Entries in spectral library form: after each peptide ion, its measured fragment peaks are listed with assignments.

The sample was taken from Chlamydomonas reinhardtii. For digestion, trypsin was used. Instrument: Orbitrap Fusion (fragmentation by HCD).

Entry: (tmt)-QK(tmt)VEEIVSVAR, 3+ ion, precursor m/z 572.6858
136.076 9
147.077 9
158.091 3 y1-NH3
173.482 3
175.120 15 y1
229.129 4 y2-NH3
230.170 12 intact tag
310.140 4
358.247 6 b2++
376.276 10
393.784 4
407.783 4 b3++
432.259 4 y4
448.278 3
466.773 4
472.303 11 b4++
480.771 4
509.361 8
522.827 4
531.328 5 y5
535.309 4
536.308 23
536.825 20 b5++
540.289 3
548.011 4
558.680 3
566.682 8 precursor-H2O+++
567.015 10 precursor-NH3+++
567.342 4
579.369 4
593.368 17 b6++
618.344 10
623.323 9
636.356 23
642.902 15 b7++
651.335 24
677.413 14 b8-H2O++
679.915 8 y10++
686.416 20 b8++
689.409 3
722.386 27
726.947 8 b9-H2O++
731.429 4
735.946 4 b9++
743.944 10
749.443 21
770.949 3
771.465 6 b10++
772.461 8
772.952 6
773.454 10 y7
779.386 12
779.964 33
780.968 62
781.467 100
820.481 16
835.476 22
880.445 7
902.501 8 y8
998.549 3
1001.558 5 y9
1401.785 4
1405.817 3
1407.795 5
How sure: firm, 99%

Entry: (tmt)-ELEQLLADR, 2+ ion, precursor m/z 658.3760
110.071 26
112.087 6 Imm-R-NH3
120.081 16
136.076 7
158.093 10 y1-NH3
173.473 11
175.119 92 y1
230.170 41 intact tag
247.198 14
248.180 12
273.120 14 y2-NH3
290.147 5 y2
331.219 12 a1
344.156 11 y3-NH3
359.213 32 b1
361.184 5 y3
365.203 6
376.277 23
421.750 6
432.735 5
444.301 5 a2
460.289 6
467.266 19
472.295 17 b2
474.269 7 y4
558.335 13
572.334 37
587.355 8 y5
589.336 6
601.338 33 b3
618.374 8
631.869 5
637.362 6
645.871 25
648.338 5
649.369 21 precursor-H2O++
649.862 23 precursor-NH3++
688.400 9
701.407 6 a4
713.439 6
715.412 25 y6
729.400 65 b4
803.440 8
812.508 7
814.493 7 a5
841.444 7
842.484 69 b5
844.455 17 y7
845.472 7
907.956 8
908.461 16
909.958 5
918.457 6
955.569 38 b6
957.541 42 y8
989.490 7
1026.606 16 b7
1086.563 21
1103.537 11
1140.600 8
1141.629 62 b8
1143.606 13
1158.614 70
1160.627 100
How sure: firm, 99%

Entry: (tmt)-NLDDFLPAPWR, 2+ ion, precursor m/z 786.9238
120.080 5 Imm-F
158.092 3 y1-NH3
169.096 3 int PA
173.149 4
173.476 11
175.119 24 y1
230.171 28 intact tag
247.196 4
256.144 6 int PW-CO
284.139 14 int PW
301.165 3
316.219 7 a1
333.187 4
344.170 8 y2-NH3
344.213 29 b1
376.276 4
398.217 5
429.303 6 a2
441.225 47 y3-NH3
457.298 11 b2
458.251 16 y3
473.329 4
474.252 3
475.309 3
529.285 4 y4
572.324 43 b3
609.315 16 y5-NH3
626.342 38 y5
686.351 4
687.352 91 b4
739.426 11 y6
765.913 5
777.919 14 precursor-H2O++
778.412 38 precursor-NH3++
806.430 6 a5
833.433 4
834.420 56 b5
886.495 100 y7
919.503 14
930.474 4 b6-NH3
946.510 5
947.505 79 b6
984.492 3 y8-NH3
1001.522 56 y8
1044.566 9 b7
1087.610 7
1098.557 4
1115.597 42 b8
1116.567 33
1117.556 11
1229.633 22 y10
1239.626 3
1241.684 3
1245.626 4
1326.644 4
1327.669 3
1343.671 18
1397.678 4
1398.703 7
1400.693 10
1401.714 6
1415.714 41
1417.724 61
1418.724 69
How sure: firm, 99%

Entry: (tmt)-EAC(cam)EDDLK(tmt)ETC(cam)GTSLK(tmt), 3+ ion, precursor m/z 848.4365
132.618 3
132.673 3
176.160 3
204.086 2
230.170 23 intact tag
331.216 4 a1
359.213 11 b1
376.276 12 y1
430.250 5 b2
489.362 4 y2
576.393 7 y3
590.281 3 b3
677.441 4 y4
710.362 12 b8++
719.320 4 b4
734.460 10 y5
741.427 5 y9++
760.890 4
774.886 16 b9++
796.395 3
797.468 3
797.967 45 y10++
811.414 2
815.929 4
818.099 6
825.412 7 b10++
825.946 4
833.444 3
833.766 11
834.358 16 b5
835.349 5
842.439 20 precursor-H2O+++
854.979 2
855.479 20 y11++
891.424 4
894.491 9 y6
905.425 5 b11++
912.996 5 y12++
933.927 4 b12++
934.445 3
949.380 32 b6
977.523 4 y13++
984.459 4 b13++
995.542 13 y7
1018.977 2 b14-H2O++
1027.980 5 b14++
1028.466 4
1057.531 7 y14++
1062.464 4 b7
1075.512 3 b15-H2O++
1084.525 7 b15++
1093.051 16 y15++
1094.030 6
1106.574 2 y8-H2O
1115.528 3
1124.586 9 y8
1148.086 3
1148.574 5
1157.574 15
1171.578 2
1184.590 12
1193.139 9
1193.594 100
1196.067 9
How sure: firm, 99%